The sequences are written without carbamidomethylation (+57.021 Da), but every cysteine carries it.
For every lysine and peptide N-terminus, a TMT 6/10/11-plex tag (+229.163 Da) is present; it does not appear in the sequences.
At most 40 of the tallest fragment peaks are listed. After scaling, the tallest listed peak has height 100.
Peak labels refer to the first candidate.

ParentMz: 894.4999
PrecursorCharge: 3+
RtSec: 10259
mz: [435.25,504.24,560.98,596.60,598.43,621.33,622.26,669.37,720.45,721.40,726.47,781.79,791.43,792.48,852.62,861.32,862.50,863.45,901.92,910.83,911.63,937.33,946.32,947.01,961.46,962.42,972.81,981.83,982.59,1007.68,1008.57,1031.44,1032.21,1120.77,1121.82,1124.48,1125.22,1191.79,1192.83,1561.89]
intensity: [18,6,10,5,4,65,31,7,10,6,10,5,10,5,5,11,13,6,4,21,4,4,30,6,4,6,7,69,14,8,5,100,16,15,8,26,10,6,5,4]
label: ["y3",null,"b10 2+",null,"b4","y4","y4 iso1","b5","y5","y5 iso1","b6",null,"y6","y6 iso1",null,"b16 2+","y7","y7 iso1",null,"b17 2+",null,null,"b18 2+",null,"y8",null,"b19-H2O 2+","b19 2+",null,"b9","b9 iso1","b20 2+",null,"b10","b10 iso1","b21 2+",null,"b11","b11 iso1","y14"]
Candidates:
1. ALLAAGPALIAN[Deamidated]GDELVAAVWPYR - strong, 85%
Modifications: deamidation on N12; Calculated monoisotopic mass: 2680.4791 Da; Precursor error: -0.5 ppm; Intensity explained: 86%; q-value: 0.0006; Protein's organism: Homo sapiens

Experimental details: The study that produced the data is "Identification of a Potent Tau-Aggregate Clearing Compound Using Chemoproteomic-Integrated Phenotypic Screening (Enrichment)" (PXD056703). Sample source (organism): Homo sapiens. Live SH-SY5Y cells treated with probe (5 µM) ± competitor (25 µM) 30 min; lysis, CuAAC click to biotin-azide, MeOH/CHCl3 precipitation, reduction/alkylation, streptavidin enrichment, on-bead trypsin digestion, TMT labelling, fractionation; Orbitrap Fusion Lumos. Sample details: strain: SH-SY5Y; material: cell lysate; extract: streptavidin enrichment of probe-labelled proteins. Protease: trypsin. These are CID spectra acquired on Orbitrap Fusion Lumos. Fragments were measured at unit resolution, so match them within 0.5 m/z.